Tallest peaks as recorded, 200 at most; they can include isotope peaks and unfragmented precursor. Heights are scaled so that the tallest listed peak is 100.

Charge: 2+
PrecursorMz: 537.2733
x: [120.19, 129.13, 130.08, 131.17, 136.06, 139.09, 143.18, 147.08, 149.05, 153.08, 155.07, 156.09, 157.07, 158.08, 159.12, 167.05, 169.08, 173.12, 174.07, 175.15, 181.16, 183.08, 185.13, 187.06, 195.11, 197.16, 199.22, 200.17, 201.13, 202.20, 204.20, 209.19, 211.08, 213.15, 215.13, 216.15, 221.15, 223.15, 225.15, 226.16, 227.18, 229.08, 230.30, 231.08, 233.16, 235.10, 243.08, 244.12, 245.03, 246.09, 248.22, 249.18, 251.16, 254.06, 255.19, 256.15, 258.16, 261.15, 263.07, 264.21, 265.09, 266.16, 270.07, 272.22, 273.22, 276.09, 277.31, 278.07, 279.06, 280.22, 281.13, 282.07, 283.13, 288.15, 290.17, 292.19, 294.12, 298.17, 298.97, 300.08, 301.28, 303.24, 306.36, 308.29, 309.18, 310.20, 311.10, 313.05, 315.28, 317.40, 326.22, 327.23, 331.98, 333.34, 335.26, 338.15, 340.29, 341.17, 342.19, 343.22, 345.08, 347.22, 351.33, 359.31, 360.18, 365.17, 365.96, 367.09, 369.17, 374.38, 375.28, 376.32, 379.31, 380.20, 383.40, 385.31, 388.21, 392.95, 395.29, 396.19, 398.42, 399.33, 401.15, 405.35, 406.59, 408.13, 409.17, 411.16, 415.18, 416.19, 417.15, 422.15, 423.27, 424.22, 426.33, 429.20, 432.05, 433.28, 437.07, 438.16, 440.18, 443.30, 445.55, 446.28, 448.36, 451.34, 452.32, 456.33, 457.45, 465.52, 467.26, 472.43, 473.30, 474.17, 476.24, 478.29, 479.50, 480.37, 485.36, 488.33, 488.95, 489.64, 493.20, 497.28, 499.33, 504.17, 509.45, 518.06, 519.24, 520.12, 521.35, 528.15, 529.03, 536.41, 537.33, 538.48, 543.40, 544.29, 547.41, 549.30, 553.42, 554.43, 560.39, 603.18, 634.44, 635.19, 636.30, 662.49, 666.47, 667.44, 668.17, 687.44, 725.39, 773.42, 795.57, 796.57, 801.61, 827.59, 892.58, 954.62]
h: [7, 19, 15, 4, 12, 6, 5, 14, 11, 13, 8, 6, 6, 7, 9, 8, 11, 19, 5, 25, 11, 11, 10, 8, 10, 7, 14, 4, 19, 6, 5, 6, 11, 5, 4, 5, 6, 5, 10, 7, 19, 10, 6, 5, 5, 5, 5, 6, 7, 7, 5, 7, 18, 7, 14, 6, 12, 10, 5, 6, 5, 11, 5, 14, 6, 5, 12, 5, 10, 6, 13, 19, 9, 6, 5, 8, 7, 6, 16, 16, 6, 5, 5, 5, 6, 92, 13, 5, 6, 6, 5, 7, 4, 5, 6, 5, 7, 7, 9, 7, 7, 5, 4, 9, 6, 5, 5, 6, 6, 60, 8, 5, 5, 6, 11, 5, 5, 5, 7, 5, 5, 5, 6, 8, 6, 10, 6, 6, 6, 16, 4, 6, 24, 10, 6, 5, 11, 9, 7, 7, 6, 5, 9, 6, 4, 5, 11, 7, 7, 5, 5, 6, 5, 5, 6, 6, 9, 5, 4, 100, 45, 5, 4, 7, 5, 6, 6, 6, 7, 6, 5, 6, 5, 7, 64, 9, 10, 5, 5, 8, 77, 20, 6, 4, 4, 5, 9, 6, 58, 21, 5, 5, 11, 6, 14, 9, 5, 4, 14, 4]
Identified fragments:
ion	m/z
precursor-H3PO4++	488.33
b3-H3PO4	310.20
y5	553.42
y6	666.47
y1	175.15
b4-H3PO4	423.27
y6 13C	667.44
y5 13C	554.43
a2	251.16
y8	892.58
y2	272.22
y2-NH3	255.19
y7	795.57
y5++	277.31
b2-H3PO4	181.16
b3	408.13
b2-H2O	261.15
b2	279.06
y7 13C	796.57
y4	456.33
a3	380.20
Best candidate: T(ph)PELPLAPR 0.90; else T(ph)LILSSGFR 0.05
Modifications: phosphorylation on T1; Monoisotopic mass: 1072.5318 Da; Precursor neutral mass: 1072.532 Da; Order not fixed by the main ion series: L6-A7

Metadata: The sample originates from Mus musculus. MS instrument: Orbitrap Fusion Lumos. Expect fragment mass errors of up to 0.5 m/z.